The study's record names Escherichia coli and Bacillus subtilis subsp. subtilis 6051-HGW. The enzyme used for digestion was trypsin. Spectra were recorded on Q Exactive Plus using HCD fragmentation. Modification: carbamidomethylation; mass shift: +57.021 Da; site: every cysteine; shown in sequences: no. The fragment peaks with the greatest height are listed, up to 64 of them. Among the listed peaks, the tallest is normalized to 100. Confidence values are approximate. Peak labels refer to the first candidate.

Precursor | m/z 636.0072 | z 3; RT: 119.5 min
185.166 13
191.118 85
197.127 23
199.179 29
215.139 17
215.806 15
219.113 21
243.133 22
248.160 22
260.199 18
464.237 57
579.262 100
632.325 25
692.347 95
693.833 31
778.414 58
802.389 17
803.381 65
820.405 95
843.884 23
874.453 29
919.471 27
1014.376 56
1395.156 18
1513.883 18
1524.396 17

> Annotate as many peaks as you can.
{"248.16": "y2", "464.24": "y4", "579.26": "y5", "692.35": "y6", "820.41": "y7", "919.47": "y8", "632.33": "b5", "874.45": "b7", "802.39": "y7-H2O", "803.38": "y7-NH3", "199.18": "a2", "215.14": "int. LE-CO", "243.13": "int. LE"}

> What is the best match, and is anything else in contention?
LLEEFLELVQIDSETK
Conf.: 0.99

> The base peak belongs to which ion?
The ion y5 accounts for m/z 579.262: the last 5 residues (DSETK), charge 1+.

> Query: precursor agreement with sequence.
The error is +0.8 ppm relative to the theoretical m/z of 636.0067.

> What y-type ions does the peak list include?
y2, y4, y5, y6, y7 and y8.